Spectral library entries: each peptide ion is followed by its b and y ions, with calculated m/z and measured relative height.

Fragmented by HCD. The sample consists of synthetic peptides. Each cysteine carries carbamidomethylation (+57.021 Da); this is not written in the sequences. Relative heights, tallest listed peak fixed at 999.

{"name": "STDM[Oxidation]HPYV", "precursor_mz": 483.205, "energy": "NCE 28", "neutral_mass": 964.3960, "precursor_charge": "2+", "mass_to_charge": [189.09, 304.11, 331.65, 389.17, 439.69, 451.15, 515.26, 662.30, 777.32], "h": [450, 320, 80, 220, 160, 110, 999, 280, 779], "label": ["b2", "b3", "y5 2+", "y6 2+", "y7 2+", "b4", "y4", "y5", "y6"]}

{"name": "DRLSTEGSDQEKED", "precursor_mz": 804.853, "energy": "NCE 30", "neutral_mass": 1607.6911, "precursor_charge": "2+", "mass_to_charge": [263.09, 272.14, 385.22, 391.18, 472.25, 520.22, 573.30, 648.28, 702.34, 738.33, 747.34, 759.36, 846.40, 907.36, 961.42, 1089.48, 1218.52, 1224.49, 1346.62], "h": [30, 40, 50, 290, 40, 60, 30, 60, 200, 999, 260, 50, 90, 50, 400, 270, 609, 50, 40], "label": ["y2", "b2", "b3", "y3", "b4", "y4", "b5", "y5", "b6", "b13 2+", "y13 2+", "b7", "b8", "y8", "b9", "b10", "b11", "y11", "b12"]}

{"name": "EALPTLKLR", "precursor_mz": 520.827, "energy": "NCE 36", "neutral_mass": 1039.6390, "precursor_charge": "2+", "mass_to_charge": [175.12, 201.09, 288.20, 314.17, 315.72, 364.24, 416.30, 420.79, 529.38, 630.43, 727.48, 840.57, 911.60], "h": [70, 360, 30, 20, 30, 410, 80, 40, 140, 220, 999, 60, 10], "label": ["y1", "b2", "y2", "b3", "y5 2+", "y6 2+", "y3", "y7 2+", "y4", "y5", "y6", "y7", "y8"]}

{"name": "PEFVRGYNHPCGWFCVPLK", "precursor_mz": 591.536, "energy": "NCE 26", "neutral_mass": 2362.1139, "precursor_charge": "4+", "mass_to_charge": [147.11, 227.10, 260.20, 357.25, 367.51, 382.21, 453.21, 456.32, 472.22, 482.24, 534.24, 550.77, 583.26, 583.78, 616.35, 632.30, 636.61, 707.82, 713.01, 756.03, 763.42, 800.86, 874.39, 949.50, 954.41, 963.47, 1003.94, 1006.52, 1100.53, 1166.55], "h": [90, 90, 30, 300, 20, 30, 70, 50, 50, 30, 120, 539, 30, 30, 120, 999, 20, 60, 280, 350, 150, 90, 140, 40, 80, 200, 40, 140, 20, 40], "label": ["y1", "b2", "y2", "y3", "b9 3+", "y6 2+", "b11 3+", "y4", "b12 3+", "b8 2+", "b13 3+", "b9 2+", "b14 3+", "y9 2+", "y5", "y10 2+", "b15 3+", "b12 2+", "y17 3+", "y18 3+", "y6", "b13 2+", "b14 2+", "y7", "b15 2+", "b8", "b16 2+", "y8", "b9", "y9"]}

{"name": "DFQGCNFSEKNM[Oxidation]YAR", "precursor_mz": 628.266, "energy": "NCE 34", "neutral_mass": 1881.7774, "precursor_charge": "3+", "mass_to_charge": [175.12, 246.16, 263.10, 391.16, 399.70, 409.22, 448.18, 464.22, 507.74, 556.25, 581.27, 638.29, 670.30, 718.31, 746.82, 798.39, 810.85, 927.44, 1014.47, 1161.54, 1275.58], "h": [749, 200, 519, 120, 120, 260, 60, 90, 280, 110, 220, 220, 360, 130, 999, 210, 200, 110, 310, 80, 30], "label": ["y1", "y2", "b2", "b3", "y6 2+", "y3", "b4", "y7 2+", "y8 2+", "y4", "y9 2+", "y10 2+", "y5", "y11 2+", "y12 2+", "y6", "y13 2+", "y7", "y8", "y9", "y10"]}

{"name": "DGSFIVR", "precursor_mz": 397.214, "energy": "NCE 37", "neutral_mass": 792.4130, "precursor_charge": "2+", "mass_to_charge": [173.06, 175.12, 260.09, 274.19, 387.27, 534.34, 621.37, 678.39], "h": [380, 859, 70, 589, 999, 440, 290, 200], "label": ["b2", "y1", "b3", "y2", "y3", "y4", "y5", "y6"]}

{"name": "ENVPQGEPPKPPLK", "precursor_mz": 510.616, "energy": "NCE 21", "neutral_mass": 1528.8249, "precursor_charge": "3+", "mass_to_charge": [244.09, 343.16, 388.76, 481.79, 545.82, 594.34, 643.88, 776.50, 962.57], "h": [100, 60, 70, 70, 40, 999, 70, 30, 10], "label": ["b2", "b3", "y7 2+", "y9 2+", "y10 2+", "y11 2+", "y12 2+", "y7", "y9"]}